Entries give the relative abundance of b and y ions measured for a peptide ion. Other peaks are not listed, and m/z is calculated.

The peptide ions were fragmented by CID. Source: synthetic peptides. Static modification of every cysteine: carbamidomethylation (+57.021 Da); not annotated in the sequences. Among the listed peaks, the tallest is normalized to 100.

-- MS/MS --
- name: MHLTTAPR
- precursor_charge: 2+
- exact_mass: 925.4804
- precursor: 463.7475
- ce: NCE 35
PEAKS
175.119 | 1 (y(1))
269.107 | 72 (b(2))
272.172 | 3 (y(2))
343.209 | 6 (y(3))
382.191 | 36 (b(3))
398.227 | 25 (y(7)++)
444.257 | 10 (y(4))
483.238 | 5 (b(4))
545.304 | 50 (y(5))
584.286 | 2 (b(5))
655.323 | 3 (b(6))
658.388 | 100 (y(6))
795.447 | 5 (y(7))

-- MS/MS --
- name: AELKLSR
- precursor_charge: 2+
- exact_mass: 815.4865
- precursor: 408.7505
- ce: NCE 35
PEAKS
175.119 | 3 (y(1))
201.087 | 20 (b(2))
252.169 | 3 (y(4)++)
262.151 | 10 (y(2))
308.711 | 100 (y(5)++)
314.171 | 5 (b(3))
373.232 | 6 (y(6)++)
375.235 | 47 (y(3))
442.266 | 2 (b(4))
503.330 | 34 (y(4))
555.350 | 3 (b(5))
616.414 | 40 (y(5))
642.382 | 1 (b(6))

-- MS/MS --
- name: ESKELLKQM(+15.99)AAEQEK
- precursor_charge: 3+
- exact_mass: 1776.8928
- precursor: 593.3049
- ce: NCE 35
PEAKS
404.214 | 3 (y(3))
475.716 | 6 (y(8)++)
533.257 | 3 (y(4))
539.763 | 13 (y(9)++)
587.810 | 100 (b(10)++)
596.306 | 4 (y(10)++)
604.294 | 4 (y(5))
652.848 | 15 (y(11)++)
675.331 | 7 (y(6))
717.369 | 17 (y(12)++)
751.880 | 1 (b(13)++)
781.416 | 2 (y(13)++)
816.401 | 3 (b(14)++)
822.366 | 4 (y(7))
950.425 | 2 (y(8))

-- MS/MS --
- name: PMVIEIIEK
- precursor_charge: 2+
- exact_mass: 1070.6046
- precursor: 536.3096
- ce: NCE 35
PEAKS
229.101 | 30 (b(2))
276.155 | 3 (y(2))
328.169 | 18 (b(3))
389.239 | 6 (y(3))
422.263 | 1 (y(7)++)
441.253 | 5 (b(4))
487.783 | 1 (y(8)++)
502.324 | 9 (y(4))
570.296 | 5 (b(5))
631.366 | 18 (y(5))
683.380 | 6 (b(6))
744.450 | 49 (y(6))
796.464 | 4 (b(7))
843.519 | 100 (y(7))
925.506 | 3 (b(8))
974.559 | 16 (y(8))

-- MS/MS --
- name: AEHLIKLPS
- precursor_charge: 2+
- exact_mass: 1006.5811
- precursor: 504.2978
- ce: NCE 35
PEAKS
203.103 | 40 (y(2))
316.187 | 75 (y(3))
338.146 | 20 (b(3))
403.250 | 5 (b(7)++)
404.258 | 100 (y(7)++)
444.282 | 12 (y(4))
451.230 | 20 (b(4))
451.777 | 25 (b(8)++)
468.779 | 5 (y(8)++)
557.366 | 25 (y(5))
564.314 | 18 (b(5))
670.450 | 15 (y(6))
692.409 | 8 (b(6))
805.493 | 43 (b(7))
807.509 | 2 (y(7))

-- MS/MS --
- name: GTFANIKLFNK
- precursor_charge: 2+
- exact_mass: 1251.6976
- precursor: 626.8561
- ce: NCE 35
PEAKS
261.156 | 36 (y(2))
306.145 | 13 (b(3))
325.205 | 1 (y(5)++)
377.182 | 52 (b(4))
381.747 | 1 (y(6)++)
408.224 | 66 (y(3))
438.769 | 11 (y(7)++)
474.287 | 11 (y(8)++)
491.225 | 7 (b(5))
496.782 | 3 (b(9)++)
521.308 | 88 (y(4))
547.821 | 100 (y(9)++)
553.803 | 2 (b(10)++)
598.345 | 26 (y(10)++)
604.309 | 50 (b(6))
649.403 | 3 (y(5))
732.404 | 51 (b(7))
762.487 | 4 (y(6))
845.488 | 54 (b(8))
876.530 | 90 (y(7))
947.567 | 48 (y(8))
992.556 | 54 (b(9))
1094.636 | 7 (y(9))
1106.599 | 32 (b(10))

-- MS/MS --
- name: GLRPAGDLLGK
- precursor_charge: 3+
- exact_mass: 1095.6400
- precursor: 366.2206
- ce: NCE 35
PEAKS
147.113 | 1 (y(1))
171.113 | 9 (b(2))
204.134 | 14 (y(2))
215.655 | 9 (y(4)++)
248.156 | 12 (b(5)++)
273.168 | 4 (y(5)++)
276.666 | 11 (b(6)++)
301.679 | 5 (y(6)++)
317.218 | 36 (y(3))
327.214 | 5 (b(3))
334.180 | 13 (b(7)++)
385.724 | 8 (y(8)++)
390.722 | 42 (b(8)++)
424.267 | 3 (b(4))
430.302 | 11 (y(4))
447.264 | 20 (b(9)++)
463.775 | 100 (y(9)++)
495.304 | 5 (b(5))
520.317 | 4 (y(10)++)
545.329 | 4 (y(5))
552.325 | 4 (b(6))
602.351 | 8 (y(6))
667.352 | 11 (b(7))
780.436 | 3 (b(8))

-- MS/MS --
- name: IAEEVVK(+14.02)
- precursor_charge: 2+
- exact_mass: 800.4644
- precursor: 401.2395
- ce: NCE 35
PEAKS
161.128 | 3 (y(1))
185.128 | 30 (b(2))
244.658 | 2 (y(4)++)
260.197 | 3 (y(2))
309.179 | 1 (y(5)++)
314.171 | 5 (b(3))
359.265 | 5 (y(3))
443.214 | 2 (b(4))
488.308 | 11 (y(4))
542.282 | 3 (b(5))
617.350 | 100 (y(5))
641.350 | 3 (b(6))
688.388 | 34 (y(6))

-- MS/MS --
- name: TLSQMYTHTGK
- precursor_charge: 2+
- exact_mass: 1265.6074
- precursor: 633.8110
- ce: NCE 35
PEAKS
204.134 | 2 (y(2))
215.139 | 9 (b(2))
302.171 | 2 (b(3))
305.182 | 8 (y(3))
419.200 | 1 (y(7)++)
430.230 | 3 (b(4))
442.241 | 7 (y(4))
483.229 | 3 (y(8)++)
526.745 | 100 (y(9)++)
543.289 | 17 (y(5))
561.270 | 5 (b(5))
583.287 | 8 (y(10)++)
706.352 | 30 (y(6))
724.333 | 2 (b(6))
825.381 | 1 (b(7))
837.392 | 31 (y(7))
962.440 | 7 (b(8))
965.451 | 11 (y(8))
1052.483 | 51 (y(9))
1063.488 | 8 (b(9))
1120.509 | 4 (b(10))

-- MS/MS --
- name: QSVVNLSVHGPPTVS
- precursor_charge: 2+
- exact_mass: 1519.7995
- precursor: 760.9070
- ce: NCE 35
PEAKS
315.166 | 10 (b(3))
397.214 | 14 (y(8)++)
403.219 | 5 (y(4))
414.235 | 8 (b(4))
497.272 | 2 (y(10)++)
500.271 | 30 (y(5))
511.275 | 17 (b(10)++)
528.278 | 10 (b(5))
554.293 | 2 (y(11)++)
557.293 | 14 (y(6))
559.801 | 4 (b(11)++)
603.828 | 4 (y(12)++)
608.328 | 6 (b(12)++)
641.362 | 58 (b(6))
653.362 | 4 (y(13)++)
658.852 | 63 (b(13)++)
694.352 | 58 (y(7))
696.878 | 8 (y(14)++)
708.386 | 87 (b(14)++)
728.394 | 81 (b(7))
793.420 | 20 (y(8))
827.462 | 10 (b(8))
880.452 | 100 (y(9))
964.521 | 19 (b(9))
993.536 | 31 (y(10))
1021.543 | 22 (b(10))
1107.579 | 66 (y(11))
1118.595 | 5 (b(11))
1206.648 | 31 (y(12))
1305.716 | 11 (y(13))
1316.696 | 2 (b(13))

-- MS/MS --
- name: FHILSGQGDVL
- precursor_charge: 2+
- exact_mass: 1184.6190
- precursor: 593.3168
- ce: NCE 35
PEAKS
231.170 | 4 (y(2))
285.135 | 3 (b(2))
392.211 | 2 (b(7)++)
398.219 | 6 (b(3))
403.219 | 2 (y(4))
478.235 | 19 (b(9)++)
511.303 | 15 (b(4))
519.783 | 19 (y(10)++)
527.769 | 100 (b(10)++)
531.277 | 1 (y(5))
598.335 | 3 (b(5))
655.356 | 1 (b(6))
675.331 | 10 (y(7))
783.415 | 10 (b(7))
788.415 | 2 (y(8))
840.436 | 2 (b(8))
955.463 | 22 (b(9))
1054.532 | 10 (b(10))

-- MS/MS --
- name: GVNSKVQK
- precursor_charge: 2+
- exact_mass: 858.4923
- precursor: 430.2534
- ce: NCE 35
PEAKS
147.113 | 17 (y(1))
157.097 | 16 (b(2))
243.637 | 4 (b(5)++)
271.140 | 6 (b(3))
275.171 | 5 (y(2))
293.171 | 3 (b(6)++)
295.187 | 3 (y(5)++)
352.208 | 100 (y(6)++)
357.201 | 5 (b(7)++)
358.172 | 9 (b(4))
374.240 | 13 (y(3))
401.743 | 18 (y(7)++)
486.267 | 10 (b(5))
502.335 | 11 (y(4))
585.336 | 10 (b(6))
589.367 | 28 (y(5))
703.410 | 63 (y(6))
713.394 | 26 (b(7))

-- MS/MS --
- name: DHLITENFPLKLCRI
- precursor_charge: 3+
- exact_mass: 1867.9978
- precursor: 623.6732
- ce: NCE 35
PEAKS
253.093 | 17 (b(2))
345.210 | 1 (y(5)++)
366.177 | 18 (b(3))
448.234 | 3 (y(3))
450.278 | 10 (y(7)++)
479.261 | 5 (b(4))
523.813 | 3 (y(8)++)
561.318 | 6 (y(4))
580.309 | 9 (b(5))
580.834 | 7 (y(9)++)
645.355 | 4 (y(10)++)
689.413 | 4 (y(5))
695.879 | 27 (y(11)++)
709.352 | 1 (b(6))
752.421 | 53 (y(12)++)
802.497 | 2 (y(6))
808.963 | 100 (y(13)++)
823.394 | 3 (b(7))
899.549 | 9 (y(7))
970.463 | 3 (b(8))

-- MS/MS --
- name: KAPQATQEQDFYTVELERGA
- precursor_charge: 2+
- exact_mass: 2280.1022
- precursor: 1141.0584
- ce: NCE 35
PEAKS
432.220 | 2 (y(4))
545.304 | 10 (y(5))
597.336 | 1 (b(6))
674.347 | 20 (y(6))
725.394 | 2 (b(7))
773.415 | 9 (y(7))
854.437 | 5 (b(8))
874.463 | 21 (y(8))
982.495 | 3 (b(9))
1037.526 | 17 (y(9))
1041.492 | 100 (y(18)++)
1068.024 | 11 (b(18)++)
1077.011 | 20 (y(19)++)
1096.535 | 4 (b(19)++)
1097.522 | 21 (b(10))
1184.595 | 39 (y(10))
1244.591 | 4 (b(11))
1299.622 | 15 (y(11))
1407.654 | 5 (b(12))
1427.680 | 18 (y(12))
1508.702 | 2 (b(13))
1556.723 | 16 (y(13))
1607.770 | 5 (b(14))
1684.781 | 8 (y(14))
1736.813 | 4 (b(15))
1785.829 | 14 (y(15))
1849.897 | 1 (b(16))
1856.866 | 11 (y(16))
1978.939 | 2 (b(17))
1984.925 | 1 (y(17))